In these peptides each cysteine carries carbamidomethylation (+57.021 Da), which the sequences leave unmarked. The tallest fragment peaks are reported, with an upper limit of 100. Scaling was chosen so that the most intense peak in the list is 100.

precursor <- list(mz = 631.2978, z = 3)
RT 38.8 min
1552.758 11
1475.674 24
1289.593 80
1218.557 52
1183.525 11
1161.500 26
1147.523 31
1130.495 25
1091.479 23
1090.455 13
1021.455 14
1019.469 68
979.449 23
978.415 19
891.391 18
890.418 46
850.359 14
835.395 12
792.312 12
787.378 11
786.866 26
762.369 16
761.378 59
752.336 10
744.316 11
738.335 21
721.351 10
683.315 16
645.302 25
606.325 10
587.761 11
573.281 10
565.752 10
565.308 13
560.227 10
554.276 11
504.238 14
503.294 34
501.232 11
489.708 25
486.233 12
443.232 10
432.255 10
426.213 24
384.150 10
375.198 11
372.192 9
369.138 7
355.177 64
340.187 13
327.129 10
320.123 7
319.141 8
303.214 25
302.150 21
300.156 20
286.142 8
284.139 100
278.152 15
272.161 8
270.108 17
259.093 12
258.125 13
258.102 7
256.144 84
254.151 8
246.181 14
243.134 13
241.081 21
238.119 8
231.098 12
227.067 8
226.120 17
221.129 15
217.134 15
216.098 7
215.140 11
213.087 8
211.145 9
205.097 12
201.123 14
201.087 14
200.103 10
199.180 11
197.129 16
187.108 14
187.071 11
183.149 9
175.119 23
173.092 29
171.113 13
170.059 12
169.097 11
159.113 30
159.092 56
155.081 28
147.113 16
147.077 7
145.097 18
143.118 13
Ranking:
1. ATFPWAAQEEEEAERK | 99%
Error: -1.7 ppm
Intensity explained: 43%
Bonds covered: 13 of 15
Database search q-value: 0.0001
Protein: Bouquet formation protein 4 (MMYC01_201582, A0A175WDB4)
Location: 101-116
Organism: Madurella mycetomatis
Stretches of unproven order: A1-T2
Labelled peaks: y11 at 1289.593, y8 at 1019.469, internal PWA at 355.177, y6 at 761.378, immonium W at 159.092, y10 at 1218.557, y7 at 890.418, y4 at 503.294, y9 at 1147.523, b2 at 173.092, b2-H2O at 155.081, y13^2+ at 786.866, y2 at 303.214, y9-NH3 at 1130.495, y11^2+ at 645.302, y12 at 1475.674, internal PWAA at 426.213, y12^2+ at 738.335, b3-H2O at 302.150, a2 at 145.097, y1 at 147.113, internal PWAAQE at 683.315, internal EAER at 486.233, y8-H2O^2+ at 501.232, y3 at 432.255, y9-NH3^2+ at 565.752, y6-H2O^2+ at 372.192

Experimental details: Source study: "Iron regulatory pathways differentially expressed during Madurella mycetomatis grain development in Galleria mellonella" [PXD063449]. The sample was prepared from Madurella mycetomatis. The protein sample was treated with trypsin for digestion. Fragmentation was carried out by HCD, with Q Exactive as the instrument.